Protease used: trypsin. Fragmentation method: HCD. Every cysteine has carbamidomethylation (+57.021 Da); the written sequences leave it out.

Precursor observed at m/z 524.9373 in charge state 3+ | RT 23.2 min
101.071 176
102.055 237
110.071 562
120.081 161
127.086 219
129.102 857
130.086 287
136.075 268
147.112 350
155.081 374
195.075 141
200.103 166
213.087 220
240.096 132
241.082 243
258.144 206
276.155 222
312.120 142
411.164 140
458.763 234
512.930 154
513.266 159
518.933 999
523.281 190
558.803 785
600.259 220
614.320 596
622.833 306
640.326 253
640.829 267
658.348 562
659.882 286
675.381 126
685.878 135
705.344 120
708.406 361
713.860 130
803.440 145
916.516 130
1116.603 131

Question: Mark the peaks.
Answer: a1 at 101.071 | immonium E at 102.055 | y1-H2O at 129.102 | y1-NH3 at 130.086 | y1 at 147.112 | internal-AQ at 200.103 | b2-H2O at 240.096 | b2-NH3 at 241.082 | y2-H2O at 258.144 | y2 at 276.155 | b3-NH3 at 312.120 | y7 2+ at 458.763 | prec-H2O 3+ at 518.933 | y8 2+ at 523.281 | y9 2+ at 558.803 | y10-NH3 2+ at 614.320 | y10 2+ at 622.833 | b11-H2O 2+ at 640.326 | b11-H2O 2+ 13C at 640.829 | y11 2+ at 658.348 | y5 at 675.381 | b12-NH3 2+ at 705.344 | b12 2+ at 713.860 | y6 at 803.440 | y7 at 916.516 | y9 at 1116.603

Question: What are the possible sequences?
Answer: QEAQAELQKRDEK
Assignment confidence: 99%